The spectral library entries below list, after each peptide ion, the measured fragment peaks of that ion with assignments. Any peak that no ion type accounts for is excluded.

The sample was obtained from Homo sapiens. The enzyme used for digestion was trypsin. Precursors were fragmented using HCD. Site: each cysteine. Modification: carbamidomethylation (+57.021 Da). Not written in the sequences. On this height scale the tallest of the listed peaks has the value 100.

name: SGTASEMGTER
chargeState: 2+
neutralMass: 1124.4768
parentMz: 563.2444
moz: [102.055, 145.061, 145.097, 155.081, 159.076, 173.092, 175.119, 217.082, 218.113, 228.097, 246.108, 299.134, 317.145, 386.166, 405.209, 431.689, 462.230, 482.213, 510.724, 554.239, 593.271, 704.303, 722.313, 791.327, 809.345, 880.382, 981.430]
intensity: [8, 9, 8, 9, 6, 17, 11, 4, 4, 31, 21, 17, 4, 4, 4, 4, 34, 16, 5, 4, 41, 4, 32, 5, 100, 43, 6]
ion: ["immonium E", "b2+", "int TA-CO", "int TA-H2O", "int GT", "int TA", "y1+", "int SE", "a3+", "b3-H2O+", "b3+", "b4-H2O+", "b4+", "b5-H2O+", "y3+", "y8-H2O++", "y4+", "y9-H2O++", "y10-H2O++", "p-H2O++", "y5+", "y6-H2O+", "y6+", "y7-H2O+", "y7+", "y8+", "y9+"]
Match probability: 99%

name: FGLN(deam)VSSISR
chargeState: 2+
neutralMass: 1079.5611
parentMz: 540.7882
moz: [175.119, 177.102, 205.097, 245.126, 286.140, 433.207, 549.298, 648.366, 763.392, 802.401, 876.474, 933.497]
intensity: [21, 7, 24, 7, 9, 17, 85, 53, 100, 11, 22, 48]
ion: ["y1+", "a2+", "b2+", "y2-NH3+", "int GLN(deam)", "b4+", "y5+", "y6+", "y7+", "b8-NH3+", "y8+", "y9+"]
Match probability: 99%

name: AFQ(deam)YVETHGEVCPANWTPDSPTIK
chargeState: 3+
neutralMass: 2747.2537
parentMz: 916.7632
moz: [133.043, 159.091, 191.118, 219.113, 283.140, 348.156, 379.208, 458.299, 511.215, 545.330, 655.325, 663.836, 757.410, 858.460, 911.086, 945.914, 1044.535, 1158.578, 1163.501, 1229.636, 1262.571, 1309.642, 1326.663, 1405.565, 1422.601, 1704.747]
intensity: [16, 9, 15, 21, 17, 17, 13, 10, 10, 29, 11, 22, 100, 42, 17, 15, 28, 23, 29, 9, 49, 9, 21, 10, 50, 7]
ion: ["immonium C(cam)", "immonium W", "a2+", "b2+", "int PAN", "b3+", "y7++", "y4+", "b4+", "y5+", "y12-NH3++", "y12++", "y7+", "y8+", "p-NH3+++", "b16++", "y9+", "y10+", "b10+", "y11+", "b11+", "y12-NH3+", "y12+", "b12-NH3+", "b12+", "b15+"]
Match probability: 99%

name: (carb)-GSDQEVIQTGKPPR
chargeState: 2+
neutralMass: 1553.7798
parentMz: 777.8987
moz: [175.118, 244.092, 258.109, 369.224, 498.299, 554.336, 560.196, 655.383, 659.266, 769.382, 772.340, 783.447, 896.528, 995.600, 1124.640]
intensity: [9, 7, 7, 100, 11, 13, 40, 28, 16, 14, 9, 51, 66, 31, 31]
ion: ["y1+", "int DQ", "int QE", "y3+", "y9++", "y5+", "b5+", "y6+", "b6+", "p-NH3++", "b7+", "y7+", "y8+", "y9+", "y10+"]
Match probability: 99%

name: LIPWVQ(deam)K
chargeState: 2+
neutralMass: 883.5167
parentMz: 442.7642
moz: [129.102, 130.086, 147.112, 159.091, 199.180, 227.174, 256.143, 258.141, 276.154, 284.138, 329.680, 375.222, 383.206, 415.195, 512.249, 561.301, 658.353]
intensity: [6, 3, 7, 2, 81, 14, 10, 5, 5, 33, 41, 20, 19, 2, 15, 14, 100]
ion: ["y1-H2O+", "y1-NH3+", "y1+", "immonium W", "a2+", "b2+", "int PW-CO", "y2-H2O+", "y2+", "int PW", "y5++", "y3+", "int PWV", "int WVQ(deam)", "int PWVQ(deam)", "y4+", "y5+"]
Match probability: 99%